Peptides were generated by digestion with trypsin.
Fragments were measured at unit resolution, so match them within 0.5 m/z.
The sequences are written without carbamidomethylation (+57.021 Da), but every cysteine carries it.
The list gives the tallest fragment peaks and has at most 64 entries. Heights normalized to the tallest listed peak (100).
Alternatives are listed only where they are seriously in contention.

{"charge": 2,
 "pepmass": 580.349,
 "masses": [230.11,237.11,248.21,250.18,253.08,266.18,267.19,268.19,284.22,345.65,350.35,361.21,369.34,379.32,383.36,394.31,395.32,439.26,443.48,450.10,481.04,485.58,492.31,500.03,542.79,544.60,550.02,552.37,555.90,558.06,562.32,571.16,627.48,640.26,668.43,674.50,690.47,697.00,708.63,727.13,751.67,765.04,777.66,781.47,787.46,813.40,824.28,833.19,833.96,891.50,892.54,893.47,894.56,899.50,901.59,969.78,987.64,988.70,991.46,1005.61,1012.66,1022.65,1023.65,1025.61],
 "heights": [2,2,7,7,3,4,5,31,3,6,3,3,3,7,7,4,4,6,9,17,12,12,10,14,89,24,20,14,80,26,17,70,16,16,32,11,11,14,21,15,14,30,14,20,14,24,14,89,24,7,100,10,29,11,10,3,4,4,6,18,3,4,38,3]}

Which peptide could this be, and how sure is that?
K[+8.0142]ELLGLDDLK[+8.0142]
How sure: confident, 99%
Could also be: none

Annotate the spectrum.
b8 = 892.54 | precursor-H2O^2+ = 571.16 | y9 = 1023.65 | y6 = 668.43 | y2 = 268.19 | y8 = 894.56 | y7 = 781.47 | b9 = 1005.61 | b4 = 492.31 | b8 M+1 = 893.47 | y3 = 383.36 | b2-H2O = 248.21 | b3 = 379.32 | y2-H2O = 250.18 | b9-NH3 = 988.70 | b2 = 266.18 | b9-H2O = 987.64 | b3-H2O = 361.21

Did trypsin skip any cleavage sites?
It has none.